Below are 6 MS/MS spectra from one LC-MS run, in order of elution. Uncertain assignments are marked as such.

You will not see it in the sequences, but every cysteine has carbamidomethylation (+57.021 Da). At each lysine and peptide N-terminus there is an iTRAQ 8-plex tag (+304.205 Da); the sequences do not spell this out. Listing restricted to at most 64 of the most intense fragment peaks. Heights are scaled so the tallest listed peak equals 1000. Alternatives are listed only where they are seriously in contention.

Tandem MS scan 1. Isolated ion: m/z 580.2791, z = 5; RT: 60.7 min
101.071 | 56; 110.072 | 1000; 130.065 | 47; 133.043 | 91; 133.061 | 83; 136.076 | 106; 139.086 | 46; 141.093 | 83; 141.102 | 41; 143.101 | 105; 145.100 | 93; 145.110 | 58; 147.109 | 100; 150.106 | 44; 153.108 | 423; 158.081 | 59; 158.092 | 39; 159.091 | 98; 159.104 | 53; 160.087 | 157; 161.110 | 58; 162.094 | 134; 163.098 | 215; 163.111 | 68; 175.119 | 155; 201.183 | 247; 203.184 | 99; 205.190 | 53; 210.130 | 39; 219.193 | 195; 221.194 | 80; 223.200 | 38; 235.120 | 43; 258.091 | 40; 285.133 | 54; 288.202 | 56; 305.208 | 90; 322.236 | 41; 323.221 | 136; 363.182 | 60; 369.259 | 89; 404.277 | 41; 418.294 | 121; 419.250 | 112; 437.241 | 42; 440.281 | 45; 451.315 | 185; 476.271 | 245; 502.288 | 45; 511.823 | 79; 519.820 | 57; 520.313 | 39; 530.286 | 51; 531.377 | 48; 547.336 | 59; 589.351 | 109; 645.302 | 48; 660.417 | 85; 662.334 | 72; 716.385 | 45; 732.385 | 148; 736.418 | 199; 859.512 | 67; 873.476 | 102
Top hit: NGADCPCHQLDNLSHHFLIMGR as its M+1 isotope, highly likely
Fragment matches:
101.071: immonium Q
110.072: immonium H
133.043: immonium C(cam)
158.092: y1-NH3
175.119: y1
363.182: y3
419.250: b1
437.241: y7++
476.271: b2
530.286: b3-NH3
589.351: y5
645.302: b4-NH3
662.334: b4
736.418: y6
873.476: y7

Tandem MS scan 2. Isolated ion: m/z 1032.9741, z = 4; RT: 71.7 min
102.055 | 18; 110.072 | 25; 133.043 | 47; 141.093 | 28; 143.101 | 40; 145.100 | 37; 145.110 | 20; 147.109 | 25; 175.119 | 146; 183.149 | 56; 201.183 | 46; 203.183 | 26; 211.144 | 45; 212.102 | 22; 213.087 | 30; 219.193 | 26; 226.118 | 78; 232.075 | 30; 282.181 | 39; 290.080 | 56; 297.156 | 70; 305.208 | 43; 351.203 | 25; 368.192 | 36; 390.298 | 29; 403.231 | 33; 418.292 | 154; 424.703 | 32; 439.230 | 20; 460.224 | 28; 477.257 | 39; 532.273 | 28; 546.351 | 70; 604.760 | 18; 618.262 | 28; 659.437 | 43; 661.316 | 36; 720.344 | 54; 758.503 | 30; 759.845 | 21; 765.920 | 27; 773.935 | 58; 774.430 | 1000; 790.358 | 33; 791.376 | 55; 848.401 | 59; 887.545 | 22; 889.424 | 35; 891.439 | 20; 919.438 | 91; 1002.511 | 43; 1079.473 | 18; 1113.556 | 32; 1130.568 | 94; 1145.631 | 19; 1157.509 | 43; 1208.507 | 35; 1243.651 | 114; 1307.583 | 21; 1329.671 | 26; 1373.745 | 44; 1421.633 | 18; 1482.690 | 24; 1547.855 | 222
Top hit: GDQDAGACEVNPLACLPQAAACAPDLPAFSHGGFSHN as its M+2 isotope, highly likely
Fragment matches:
102.055: immonium E
110.072: immonium H
133.043: immonium C(cam)
477.257: b2
618.262: y6
720.344: b4
791.376: b5
848.401: b6
891.439: a7
919.438: b7
1079.473: b8
1157.509: y11
1208.507: b9
1307.583: b10
1421.633: b11
1482.690: y14

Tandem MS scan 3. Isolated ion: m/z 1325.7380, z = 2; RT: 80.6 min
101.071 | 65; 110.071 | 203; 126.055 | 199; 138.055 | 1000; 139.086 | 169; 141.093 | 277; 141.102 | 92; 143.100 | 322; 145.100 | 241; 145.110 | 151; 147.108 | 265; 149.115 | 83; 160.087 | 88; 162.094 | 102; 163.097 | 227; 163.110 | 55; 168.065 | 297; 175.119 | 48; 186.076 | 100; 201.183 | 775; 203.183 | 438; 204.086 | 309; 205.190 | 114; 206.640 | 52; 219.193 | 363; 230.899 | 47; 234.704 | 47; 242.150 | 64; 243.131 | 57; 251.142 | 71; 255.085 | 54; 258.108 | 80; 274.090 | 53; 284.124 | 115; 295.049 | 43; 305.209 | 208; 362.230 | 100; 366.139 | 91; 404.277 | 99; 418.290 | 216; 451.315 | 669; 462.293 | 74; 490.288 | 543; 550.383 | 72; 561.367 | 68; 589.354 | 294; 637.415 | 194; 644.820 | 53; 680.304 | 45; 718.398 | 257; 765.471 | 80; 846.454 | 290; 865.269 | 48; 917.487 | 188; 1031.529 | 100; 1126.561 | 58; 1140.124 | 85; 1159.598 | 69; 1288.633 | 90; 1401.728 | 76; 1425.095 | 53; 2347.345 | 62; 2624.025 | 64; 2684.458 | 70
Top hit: GQVEQANQELQELIQSVK as its M+1 isotope, almost certain
Fragment matches:
101.071: immonium Q
305.209: intact tag
362.230: b1
451.315: y1
462.293: a2
490.288: b2
550.383: y2
561.367: a3
589.354: b3
637.415: y3
718.398: b4
765.471: y4
846.454: b5
917.487: b6
1031.529: b7
1159.598: b8
1288.633: b9
1401.728: b10

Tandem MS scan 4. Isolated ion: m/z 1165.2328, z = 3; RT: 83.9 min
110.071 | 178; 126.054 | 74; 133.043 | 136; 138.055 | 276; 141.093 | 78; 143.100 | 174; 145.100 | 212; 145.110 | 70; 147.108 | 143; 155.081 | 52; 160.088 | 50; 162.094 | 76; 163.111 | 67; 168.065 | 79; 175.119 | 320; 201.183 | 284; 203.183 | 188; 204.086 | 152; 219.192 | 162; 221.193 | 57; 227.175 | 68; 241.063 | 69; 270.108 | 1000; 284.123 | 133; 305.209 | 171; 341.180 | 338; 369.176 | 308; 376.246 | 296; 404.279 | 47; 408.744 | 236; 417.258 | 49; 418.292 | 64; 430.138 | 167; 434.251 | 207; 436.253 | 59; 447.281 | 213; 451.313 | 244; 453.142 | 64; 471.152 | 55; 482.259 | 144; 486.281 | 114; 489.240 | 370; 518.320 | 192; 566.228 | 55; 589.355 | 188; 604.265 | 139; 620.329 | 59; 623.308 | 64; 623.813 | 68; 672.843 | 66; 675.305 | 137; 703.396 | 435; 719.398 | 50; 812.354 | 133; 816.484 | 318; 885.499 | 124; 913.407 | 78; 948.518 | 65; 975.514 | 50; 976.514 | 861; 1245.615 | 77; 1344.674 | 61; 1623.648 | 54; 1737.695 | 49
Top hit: AAAANLCPGDVILAIDGFGTESMTHADAQDR as its M+2 isotope, almost certain
Fragment matches:
110.071: immonium H
133.043: immonium C(cam)
175.119: y1
270.108: internal PGD
305.209: intact tag
369.176: internal PGDV
376.246: b1
430.138: internal CPGD
447.281: b2
482.259: internal PGDVI
489.240: y4
518.320: b3
589.355: b4
604.265: y5
675.305: y6
703.396: b5
812.354: y7
816.484: b6
913.407: y8
948.518: a7
976.514: b7
1245.615: b10
1344.674: b11
1737.695: y16

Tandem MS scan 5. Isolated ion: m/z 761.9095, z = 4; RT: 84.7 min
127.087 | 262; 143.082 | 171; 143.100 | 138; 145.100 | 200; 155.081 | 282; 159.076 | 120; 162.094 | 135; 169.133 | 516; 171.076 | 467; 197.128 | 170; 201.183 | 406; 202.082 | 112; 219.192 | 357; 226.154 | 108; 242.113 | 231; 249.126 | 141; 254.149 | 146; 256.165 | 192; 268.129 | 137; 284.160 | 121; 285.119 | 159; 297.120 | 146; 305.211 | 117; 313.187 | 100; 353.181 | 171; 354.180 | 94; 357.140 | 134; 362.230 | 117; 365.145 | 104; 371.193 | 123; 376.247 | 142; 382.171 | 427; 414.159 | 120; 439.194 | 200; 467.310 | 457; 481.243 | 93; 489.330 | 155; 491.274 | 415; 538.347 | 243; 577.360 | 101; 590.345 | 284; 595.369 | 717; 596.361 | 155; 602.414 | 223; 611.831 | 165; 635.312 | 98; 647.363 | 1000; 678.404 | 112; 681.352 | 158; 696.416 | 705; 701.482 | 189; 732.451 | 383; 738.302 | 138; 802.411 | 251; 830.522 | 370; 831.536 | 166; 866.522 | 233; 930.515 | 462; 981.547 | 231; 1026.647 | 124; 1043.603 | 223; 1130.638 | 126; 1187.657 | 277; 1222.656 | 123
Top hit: GEVGAPGSKGEAGPTGPMGAMGPLGPR as its M+1 isotope, less likely
Fragment matches:
305.211: intact tag
362.230: b1
491.274: b2
590.345: b3
596.361: y6
647.363: b4
696.416: b9++

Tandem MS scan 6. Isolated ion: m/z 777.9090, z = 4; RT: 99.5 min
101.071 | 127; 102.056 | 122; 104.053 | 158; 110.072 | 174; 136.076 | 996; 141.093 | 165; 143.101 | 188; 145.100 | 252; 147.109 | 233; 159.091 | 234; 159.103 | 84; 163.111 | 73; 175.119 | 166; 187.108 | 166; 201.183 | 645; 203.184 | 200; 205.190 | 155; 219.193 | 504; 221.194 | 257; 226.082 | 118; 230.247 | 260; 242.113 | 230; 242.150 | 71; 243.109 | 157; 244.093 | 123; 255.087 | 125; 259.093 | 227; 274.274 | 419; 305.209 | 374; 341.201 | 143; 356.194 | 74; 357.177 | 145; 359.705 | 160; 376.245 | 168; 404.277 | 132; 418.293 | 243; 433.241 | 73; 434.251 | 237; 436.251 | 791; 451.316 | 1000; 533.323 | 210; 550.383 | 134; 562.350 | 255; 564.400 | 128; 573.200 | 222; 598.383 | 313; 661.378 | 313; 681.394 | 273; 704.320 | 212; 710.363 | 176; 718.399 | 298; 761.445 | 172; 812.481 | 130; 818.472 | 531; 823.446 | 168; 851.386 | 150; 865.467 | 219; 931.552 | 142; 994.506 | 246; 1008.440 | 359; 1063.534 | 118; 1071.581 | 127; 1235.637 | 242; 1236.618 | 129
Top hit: MPCAEDYLSVVLNQLCVLHE[-18.0106]K, about even
Fragment matches:
101.071: immonium Q
102.056: immonium E
104.053: immonium M
110.072: immonium H
136.076: immonium Y
305.209: intact tag
341.201: y3-H2O++
356.194: internal LNQ
436.251: b1
451.316: y1
562.350: y2
681.394: y3-H2O
812.481: y4
1008.440: b6
1071.581: y6

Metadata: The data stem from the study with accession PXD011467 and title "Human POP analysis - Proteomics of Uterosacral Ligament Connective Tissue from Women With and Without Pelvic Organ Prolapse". Sample species: Homo sapiens. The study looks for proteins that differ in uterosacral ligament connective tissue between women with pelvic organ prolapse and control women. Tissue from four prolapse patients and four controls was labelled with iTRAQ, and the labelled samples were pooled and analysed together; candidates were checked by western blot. Tissue ground in liquid nitrogen, extracted in SDS/DTT/Tris buffer at 95 °C with sonication, tryptic digestion, iTRAQ labelling, LC-MS/MS on a Q Exactive. Conditions of this sample: material: uterosacral ligament connective tissue. The digestion used trypsin. Analysis was carried out on Q Exactive.